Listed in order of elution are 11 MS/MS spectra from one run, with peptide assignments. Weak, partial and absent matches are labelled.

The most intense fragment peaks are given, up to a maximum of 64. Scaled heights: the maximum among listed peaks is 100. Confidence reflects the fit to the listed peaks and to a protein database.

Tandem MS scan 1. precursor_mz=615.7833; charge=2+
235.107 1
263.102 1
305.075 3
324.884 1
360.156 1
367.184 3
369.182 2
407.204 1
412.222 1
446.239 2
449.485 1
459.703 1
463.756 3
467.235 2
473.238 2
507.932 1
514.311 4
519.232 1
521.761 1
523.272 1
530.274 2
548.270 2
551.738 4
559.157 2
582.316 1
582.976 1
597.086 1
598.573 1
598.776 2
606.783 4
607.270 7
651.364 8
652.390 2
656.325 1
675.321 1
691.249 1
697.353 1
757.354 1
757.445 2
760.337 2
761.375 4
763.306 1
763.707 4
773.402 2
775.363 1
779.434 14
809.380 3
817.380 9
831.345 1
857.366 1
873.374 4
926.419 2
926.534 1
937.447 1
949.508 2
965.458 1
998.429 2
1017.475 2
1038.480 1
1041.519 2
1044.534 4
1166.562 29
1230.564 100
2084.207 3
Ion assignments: 1230.56 precursor, 779.43 y7, 651.36 y6, 607.27 precursor-NH3^2, 606.78 precursor-H2O^2, 514.31 y5, 873.37 b6, 463.76 y8^2, 305.08 b2, 1041.52 y9
First choice: (ac)-M(ox)DFQHRPGGK
Est. probability: 99%
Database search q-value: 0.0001
Protein match: Splicing factor 3A subunit 2 (SF3A2, Q15428)

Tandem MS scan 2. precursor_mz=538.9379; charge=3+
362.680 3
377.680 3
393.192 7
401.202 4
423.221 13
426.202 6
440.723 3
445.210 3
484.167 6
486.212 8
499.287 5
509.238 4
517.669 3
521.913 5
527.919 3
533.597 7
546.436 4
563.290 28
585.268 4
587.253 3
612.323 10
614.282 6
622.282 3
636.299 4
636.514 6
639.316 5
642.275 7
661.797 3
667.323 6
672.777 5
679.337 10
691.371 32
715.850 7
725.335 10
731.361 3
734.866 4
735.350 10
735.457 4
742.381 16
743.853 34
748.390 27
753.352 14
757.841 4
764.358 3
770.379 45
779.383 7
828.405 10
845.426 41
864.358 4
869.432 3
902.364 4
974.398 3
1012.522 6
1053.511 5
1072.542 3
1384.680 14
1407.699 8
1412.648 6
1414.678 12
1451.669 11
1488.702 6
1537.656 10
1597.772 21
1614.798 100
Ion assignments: 1614.80 precursor, 770.38 b7, 845.43 y7, 743.85 y13^2, 563.29 y4, 742.38 a7, 753.35 b7-NH3, 423.22 y7^2, 828.41 y7-NH3, 735.35 y13-NH3^2, 1412.65 y12-NH3, 1053.51 y9-H2O, 509.24 int. PEPGQ
First choice: KGDRSPEPGQTWTR
Est. probability: 60%

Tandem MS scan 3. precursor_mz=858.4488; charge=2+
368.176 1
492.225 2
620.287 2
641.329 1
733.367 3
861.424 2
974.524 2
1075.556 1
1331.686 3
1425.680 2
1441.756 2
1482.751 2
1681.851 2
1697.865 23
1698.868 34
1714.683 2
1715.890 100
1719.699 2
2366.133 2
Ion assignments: 1715.89 precursor, 1331.69 y11, 733.37 y6, 861.42 y7, 974.52 y8, 620.29 y5, 1482.75 b12, 492.23 y4, 1075.56 y9, 641.33 b5
First choice: QKQQQTLQLQEESK
Est. probability: 90%
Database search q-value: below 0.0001
Protein match: Envoplakin (EVPL, Q92817)

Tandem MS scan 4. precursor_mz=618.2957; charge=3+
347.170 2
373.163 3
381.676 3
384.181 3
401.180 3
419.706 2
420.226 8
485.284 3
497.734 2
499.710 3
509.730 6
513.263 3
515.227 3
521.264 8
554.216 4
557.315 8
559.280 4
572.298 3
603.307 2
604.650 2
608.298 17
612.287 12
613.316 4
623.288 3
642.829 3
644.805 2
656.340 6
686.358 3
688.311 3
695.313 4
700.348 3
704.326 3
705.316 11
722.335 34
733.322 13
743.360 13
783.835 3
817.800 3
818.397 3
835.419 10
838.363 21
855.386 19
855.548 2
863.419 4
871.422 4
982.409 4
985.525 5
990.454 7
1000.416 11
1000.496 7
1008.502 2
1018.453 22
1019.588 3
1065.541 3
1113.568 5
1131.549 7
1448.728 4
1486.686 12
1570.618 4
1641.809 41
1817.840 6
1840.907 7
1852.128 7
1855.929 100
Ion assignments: 722.34 y7, 1018.45 b10, 838.36 b9-NH3, 855.39 b9, 608.30 y6, 612.29 precursor-H2O^3, 705.32 y7-NH3, 835.42 y8, 420.23 y4, 521.26 y5, 990.45 a10, 1131.55 b11, 509.73 b10^2, 623.29 b12^2, 818.40 y8-NH3, 704.33 y7-H2O, 347.17 b7-H2O^2
First choice: QSLTHGSSGYINSTGSTR
Est. probability: 90%
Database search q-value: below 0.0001
Protein match: Collagen alpha-1(XVII) chain (COL17A1, Q9UMD9)

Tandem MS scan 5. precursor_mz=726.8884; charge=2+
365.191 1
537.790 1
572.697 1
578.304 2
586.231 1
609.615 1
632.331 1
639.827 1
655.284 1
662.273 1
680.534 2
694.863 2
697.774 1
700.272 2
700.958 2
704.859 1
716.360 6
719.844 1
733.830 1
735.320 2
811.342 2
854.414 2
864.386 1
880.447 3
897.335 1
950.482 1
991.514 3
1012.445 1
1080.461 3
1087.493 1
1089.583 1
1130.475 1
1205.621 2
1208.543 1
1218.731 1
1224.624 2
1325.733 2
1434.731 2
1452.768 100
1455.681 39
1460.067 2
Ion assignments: 1452.77 precursor, 716.36 b6, 991.51 b8, 1205.62 b10
First choice: IRETTDFKVDTK
Est. probability: 90%
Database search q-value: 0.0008
Protein match: Filamin-B (FLNB, O75369)

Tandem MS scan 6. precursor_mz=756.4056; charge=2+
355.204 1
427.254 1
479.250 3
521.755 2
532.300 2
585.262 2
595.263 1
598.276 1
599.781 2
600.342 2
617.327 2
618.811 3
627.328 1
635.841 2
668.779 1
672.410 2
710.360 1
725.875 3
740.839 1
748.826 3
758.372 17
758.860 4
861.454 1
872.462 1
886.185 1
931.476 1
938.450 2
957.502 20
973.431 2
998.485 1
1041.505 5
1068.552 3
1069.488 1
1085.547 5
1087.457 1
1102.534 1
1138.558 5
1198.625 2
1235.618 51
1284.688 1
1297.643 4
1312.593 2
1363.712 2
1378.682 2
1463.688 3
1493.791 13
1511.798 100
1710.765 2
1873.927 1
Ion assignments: 1511.80 precursor, 957.50 y8, 1085.55 y9, 1068.55 y9-NH3, 479.25 y8^2, 1198.63 y10, 617.33 y5, 427.25 b4
First choice: ELALQPKDDIVDR
Est. probability: 90%
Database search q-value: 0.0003
Protein match: Glycine--tRNA ligase (GARS1, P41250)

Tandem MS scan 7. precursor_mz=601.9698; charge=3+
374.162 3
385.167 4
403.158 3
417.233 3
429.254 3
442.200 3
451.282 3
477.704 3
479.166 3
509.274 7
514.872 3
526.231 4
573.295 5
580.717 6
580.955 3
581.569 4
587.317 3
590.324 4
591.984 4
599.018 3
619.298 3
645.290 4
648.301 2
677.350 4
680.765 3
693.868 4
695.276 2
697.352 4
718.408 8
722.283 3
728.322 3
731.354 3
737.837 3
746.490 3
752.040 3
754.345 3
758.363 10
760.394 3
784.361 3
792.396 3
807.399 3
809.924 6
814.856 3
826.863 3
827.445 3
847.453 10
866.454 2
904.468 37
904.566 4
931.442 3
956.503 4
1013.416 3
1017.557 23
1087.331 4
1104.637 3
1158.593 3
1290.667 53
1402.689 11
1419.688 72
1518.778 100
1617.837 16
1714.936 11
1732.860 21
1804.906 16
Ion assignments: 1518.78 y13, 1419.69 y12, 1290.67 y11, 904.47 y8, 1017.56 y9, 1732.86 y15, 1617.84 y14, 1402.69 y12-NH3, 847.45 y7, 718.41 y6, 509.27 y9^2, 573.30 y5-NH3, 590.32 y5, 403.16 int. ESW
First choice: ADVVESWIGEKENSLK
Est. probability: 99%
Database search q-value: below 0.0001
Protein match: Spectrin alpha chain, non-erythrocytic 1 (SPTAN1, Q13813)

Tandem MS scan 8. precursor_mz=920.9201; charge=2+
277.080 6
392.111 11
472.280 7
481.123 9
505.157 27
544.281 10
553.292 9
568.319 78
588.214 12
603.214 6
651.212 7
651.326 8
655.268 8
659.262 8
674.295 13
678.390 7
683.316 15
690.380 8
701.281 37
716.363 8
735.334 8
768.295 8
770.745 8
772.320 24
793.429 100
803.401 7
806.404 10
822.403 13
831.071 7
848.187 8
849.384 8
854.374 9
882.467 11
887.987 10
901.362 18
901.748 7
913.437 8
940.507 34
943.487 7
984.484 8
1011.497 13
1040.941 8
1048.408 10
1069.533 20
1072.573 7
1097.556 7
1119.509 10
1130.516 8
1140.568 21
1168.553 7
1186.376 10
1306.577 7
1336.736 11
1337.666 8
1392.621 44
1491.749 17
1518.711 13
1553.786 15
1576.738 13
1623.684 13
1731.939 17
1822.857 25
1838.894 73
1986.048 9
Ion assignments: 793.43 y8, 568.32 y6, 701.28 b6, 940.51 y9, 505.16 b4, 772.32 b7, 1140.57 y11, 1069.53 y10, 901.36 b8, 392.11 int. EM(ox)D
First choice: (ac)-AEM(ox)DPVAEFPQPPGAAR
Est. probability: 90%
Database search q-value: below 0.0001
Protein match: Phosphopantothenate--cysteine ligase (PPCS, Q9HAB8)

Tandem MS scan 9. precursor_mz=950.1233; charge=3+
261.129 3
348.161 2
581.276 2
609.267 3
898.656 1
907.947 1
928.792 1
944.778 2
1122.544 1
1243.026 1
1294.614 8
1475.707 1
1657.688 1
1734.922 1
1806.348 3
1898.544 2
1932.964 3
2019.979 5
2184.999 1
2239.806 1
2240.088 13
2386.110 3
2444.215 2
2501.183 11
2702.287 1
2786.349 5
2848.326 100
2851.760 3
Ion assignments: 2240.09 y21, 2501.18 y24, 1294.61 y25^2, 2019.98 y19, 609.27 b6, 1932.96 y18, 261.13 b2, 581.28 a6, 348.16 b3, 2444.22 y23, 928.79 precursor-CH4SO^3
First choice: M(ox)LSGGFGYSPFLSITDGNM(ox)PGTRPASR
Est. probability: 60%

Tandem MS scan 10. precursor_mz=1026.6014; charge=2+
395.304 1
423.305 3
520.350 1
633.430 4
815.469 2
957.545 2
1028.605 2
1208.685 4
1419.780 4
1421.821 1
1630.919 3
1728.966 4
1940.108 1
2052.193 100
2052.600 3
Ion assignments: 2052.19 precursor, 1419.78 y13, 633.43 b6, 1728.97 y16, 1208.69 y11, 423.31 b4, 815.47 y15^2, 957.55 y8, 395.30 a4, 520.35 b5
First choice: LPLVPIPNPGPPTSLVVWR
Est. probability: 90%
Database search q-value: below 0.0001
Protein match: V-set and immunoglobulin domain-containing protein 10-like (VSIG10L, Q86VR7)

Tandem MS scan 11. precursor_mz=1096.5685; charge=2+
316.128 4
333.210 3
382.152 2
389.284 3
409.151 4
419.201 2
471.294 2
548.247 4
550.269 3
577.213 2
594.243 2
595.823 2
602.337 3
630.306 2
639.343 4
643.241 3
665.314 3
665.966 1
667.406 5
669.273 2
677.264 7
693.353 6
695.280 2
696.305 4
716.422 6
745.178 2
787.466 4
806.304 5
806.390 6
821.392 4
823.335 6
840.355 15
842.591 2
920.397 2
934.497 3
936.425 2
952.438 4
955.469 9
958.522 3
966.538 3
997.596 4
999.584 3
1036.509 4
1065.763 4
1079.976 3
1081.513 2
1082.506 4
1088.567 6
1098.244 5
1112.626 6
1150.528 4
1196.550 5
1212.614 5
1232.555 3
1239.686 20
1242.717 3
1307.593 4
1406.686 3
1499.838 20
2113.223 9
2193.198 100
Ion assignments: 1499.84 y14, 1239.69 y12, 840.36 b7, 823.34 b7-NH3, 716.42 y6, 787.47 y7, 409.15 b3, 997.60 y9, 577.21 b5-NH3, 594.24 b5, 936.43 b8-NH3, 1081.51 b10
First choice: M(ox)NFANVFIGANPLAVDLLEK
Est. probability: 90%
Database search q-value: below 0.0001
Protein match: Mitogen-activated protein kinase 14 (MAPK14, Q16539)

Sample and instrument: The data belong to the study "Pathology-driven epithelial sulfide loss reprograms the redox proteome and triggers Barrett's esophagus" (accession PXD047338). Species sampled: Homo sapiens. Recorded for this sample: material: esophageal biopsy. Proteolytic enzyme: trypsin. The instrument in this experiment was timsTOF Pro 2.